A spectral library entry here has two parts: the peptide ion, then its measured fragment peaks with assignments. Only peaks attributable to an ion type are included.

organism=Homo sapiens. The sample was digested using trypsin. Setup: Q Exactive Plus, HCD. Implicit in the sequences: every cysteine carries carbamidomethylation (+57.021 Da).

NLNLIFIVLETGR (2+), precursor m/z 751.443
112.087	50	immonium R-NH3
120.081	651	immonium F
175.119	235	y1
200.139	509	a2
211.107	64	b2-NH3
228.134	782	b2
233.165	61	int. IF-CO
261.160	102	int. IF
325.149	100	b3-NH3
333.186	142	y3
341.217	96	int. LNL
342.177	410	b3
455.262	206	b4
462.231	82	y4
575.313	156	y5
674.373	208	y6
787.466	268	y7
934.535	999	y8
1047.617	450	y9
1160.698	129	y10
1274.737	206	y11
P(correct): 0.99